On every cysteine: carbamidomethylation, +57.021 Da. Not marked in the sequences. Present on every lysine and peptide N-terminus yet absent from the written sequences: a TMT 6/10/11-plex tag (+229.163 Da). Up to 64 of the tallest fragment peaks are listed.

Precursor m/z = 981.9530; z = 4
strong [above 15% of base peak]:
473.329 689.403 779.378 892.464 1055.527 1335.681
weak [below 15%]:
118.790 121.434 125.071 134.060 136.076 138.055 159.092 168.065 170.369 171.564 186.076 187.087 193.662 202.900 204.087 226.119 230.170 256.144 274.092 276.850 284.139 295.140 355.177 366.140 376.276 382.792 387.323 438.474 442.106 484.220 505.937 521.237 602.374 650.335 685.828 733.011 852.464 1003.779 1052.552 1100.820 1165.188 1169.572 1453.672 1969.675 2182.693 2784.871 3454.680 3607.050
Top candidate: SEGFELYNNSTQNGS[Phospho]PESPQLPWAEYSEPK picked at isotope +1 - 30% or SEGFELYNNSTQNGSPES[Phospho]PQLPWAEYSEPK picked at isotope +1 - 30% or SEGFELYNNST[Phospho]QN[Deamidated]GSPESPQLPWAEYSEPK - 20% or SEGFELYNNST[Phospho]QNGSPESPQLPWAEYSEPK picked at isotope +1 - 5%
Species: Homo sapiens | Precursor neutral mass: 3923.783 Da (M+1 peak)
Assigned peaks, assuming the first: 136.076 imm. Y | 159.092 imm. W | 226.119 PQ internal | 230.170 whole tag | 256.144 PW-CO internal | 284.139 PW internal | 355.177 PWA internal | 376.276 y1 | 473.329 y2 | 484.220 PWAE internal | 602.374 y3 | 650.335 b4 | 689.403 y4 | 779.378 b5 | 852.464 y5 | 892.464 b6 | 1052.552 y7 | 1055.527 b7 | 1169.572 b8 | 1335.681 y9 | 1453.672 b11-H2O

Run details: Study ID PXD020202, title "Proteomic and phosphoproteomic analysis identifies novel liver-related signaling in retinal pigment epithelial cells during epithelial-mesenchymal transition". The specimen is from Homo sapiens. Sample conditions: strain: hiPSC-derived retinal pigment epithelium (from IMR-90 fibroblast iPSCs); material: cells. The proteins had been digested by trypsin. Data acquired on Q Exactive. Charge deconvolution was applied to those fragments whose charge was readable.